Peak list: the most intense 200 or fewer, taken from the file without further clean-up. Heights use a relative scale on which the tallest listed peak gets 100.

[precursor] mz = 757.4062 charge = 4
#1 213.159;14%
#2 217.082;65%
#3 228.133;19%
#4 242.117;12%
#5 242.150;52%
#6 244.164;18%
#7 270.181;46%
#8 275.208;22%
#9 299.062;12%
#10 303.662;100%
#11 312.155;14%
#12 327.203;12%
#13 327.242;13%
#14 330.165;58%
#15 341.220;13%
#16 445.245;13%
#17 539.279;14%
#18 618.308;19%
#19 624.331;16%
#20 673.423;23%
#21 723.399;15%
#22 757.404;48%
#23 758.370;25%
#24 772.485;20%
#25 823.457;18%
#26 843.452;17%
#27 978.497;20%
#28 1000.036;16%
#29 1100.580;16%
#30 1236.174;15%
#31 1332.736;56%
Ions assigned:
mz,ion
275.208,y2+ +KK
624.331,y5+ +DYA
723.399,y6+ +V
1332.736,y12+
843.452,y15++ +SEH
1000.036,y18++ +EAL
217.082,b2+ +TD
330.165,b3+ +L
303.662,y5-H2O++
312.155,b3-H2O+
539.279,b5-H2O+
757.404,precursor++++
213.159,int(LV)
228.133,int(VQ)
327.203,int(VQV)
341.220,int(LVQ)
Sequence: TDLVQVTASLEALSEHPLSQAIVDYAKK (prob. 0.90)
PTMs: none
Elemental formula: C134H220N34O45
Calculated mass: 3025.5972 Da
Precursor mass error: -0.5 ppm
Intensity explained: 61%
Bond coverage: 8 of 27
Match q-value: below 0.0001
Neutral mass: 3025.596 Da
Order not shown by the fragments: T1-D2, V4-L10, E11-L13, S14-H16, P17-I22, D24-A26

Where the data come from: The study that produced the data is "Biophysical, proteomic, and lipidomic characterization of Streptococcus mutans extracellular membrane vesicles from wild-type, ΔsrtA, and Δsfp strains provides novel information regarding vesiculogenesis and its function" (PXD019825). The sample was taken from Streptococcus mutans serotype C. Recorded for this sample: material: cytoplasmic membrane; medium: Terleckyj defined medium; genotype: wild type. The proteins had been digested by trypsin. These spectra were measured on Q Exactive HF.